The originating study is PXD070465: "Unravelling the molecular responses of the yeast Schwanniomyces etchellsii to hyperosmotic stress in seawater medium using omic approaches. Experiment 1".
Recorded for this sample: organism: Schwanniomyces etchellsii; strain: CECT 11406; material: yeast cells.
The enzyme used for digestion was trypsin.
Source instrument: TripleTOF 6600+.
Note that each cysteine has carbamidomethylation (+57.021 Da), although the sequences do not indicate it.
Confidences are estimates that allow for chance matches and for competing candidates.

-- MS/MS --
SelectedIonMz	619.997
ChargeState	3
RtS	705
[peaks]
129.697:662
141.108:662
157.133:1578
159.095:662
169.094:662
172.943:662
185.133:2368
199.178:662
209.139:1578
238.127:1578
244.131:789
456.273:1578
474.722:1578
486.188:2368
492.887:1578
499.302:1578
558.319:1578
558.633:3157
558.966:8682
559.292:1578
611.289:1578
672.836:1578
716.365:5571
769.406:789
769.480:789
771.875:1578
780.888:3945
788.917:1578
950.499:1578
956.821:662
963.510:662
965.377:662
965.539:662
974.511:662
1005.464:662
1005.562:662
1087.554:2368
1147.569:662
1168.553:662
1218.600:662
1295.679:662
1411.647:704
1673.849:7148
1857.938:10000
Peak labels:
* 950.50 = y9
* 1087.55 = y10 +H
* 716.37 = y13²⁺ +SEK
* 780.89 = y14²⁺ +E
* 1673.85 = y15 +I
* 771.88 = y14-H2O²⁺
* 157.13 = a2
Peptide candidates:
1) ALIESEKHGQEAYLAAK	90%
Calculated monoisotopic mass: 1856.9632 Da; Share of listed intensity explained: 29%; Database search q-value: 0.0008